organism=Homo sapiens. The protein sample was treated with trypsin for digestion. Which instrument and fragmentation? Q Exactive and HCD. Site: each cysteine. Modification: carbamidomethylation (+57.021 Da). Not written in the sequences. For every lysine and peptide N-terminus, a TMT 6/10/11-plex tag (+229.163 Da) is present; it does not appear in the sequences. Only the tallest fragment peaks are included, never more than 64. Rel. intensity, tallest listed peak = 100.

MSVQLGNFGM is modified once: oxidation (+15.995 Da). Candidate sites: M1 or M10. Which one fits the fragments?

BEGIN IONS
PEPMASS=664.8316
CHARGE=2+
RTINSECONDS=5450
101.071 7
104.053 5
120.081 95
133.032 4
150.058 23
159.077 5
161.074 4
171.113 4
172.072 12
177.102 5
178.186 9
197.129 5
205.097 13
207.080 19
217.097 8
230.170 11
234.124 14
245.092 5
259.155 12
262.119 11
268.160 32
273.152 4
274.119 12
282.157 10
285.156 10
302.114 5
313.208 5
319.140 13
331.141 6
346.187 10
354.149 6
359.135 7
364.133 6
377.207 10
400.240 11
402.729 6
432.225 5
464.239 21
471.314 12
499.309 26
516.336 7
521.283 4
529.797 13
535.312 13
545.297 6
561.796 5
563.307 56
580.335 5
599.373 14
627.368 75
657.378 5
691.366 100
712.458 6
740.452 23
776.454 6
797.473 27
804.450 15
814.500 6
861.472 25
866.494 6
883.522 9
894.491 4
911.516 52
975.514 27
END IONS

The observation of b3 at 563.307, b4 at 691.366 and b7 at 975.514 is consistent with M1 and inconsistent with M10. It is on M1, making the peptide M[Oxidation]SVQLGNFGM.

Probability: 99%
Ion assignments: y1 = 150.058, y2 = 207.080, y3 = 354.149, b1 = 377.207, b2 = 464.239, b3 = 563.307, b4 = 691.366, b5 = 804.450, b6 = 861.472, b7 = 975.514, b2-CH4SO = 400.240, b3-CH4SO = 499.309, b3-H2O = 545.297, b4-CH4SO = 627.368, b5-CH4SO = 740.452, b6-CH4SO = 797.473, b7-CH4SO = 911.516, a3 = 535.312, a5 = 776.454, internal LG = 171.113, internal GN = 172.072, internal FG-CO = 177.102, internal FG = 205.097, internal NF-CO = 234.124, internal NF = 262.119, internal LGN = 285.156, internal GNF = 319.140, internal LGNF = 432.225, Q immonium = 101.071, M immonium = 104.053, F immonium = 120.081, cleaved tag = 230.170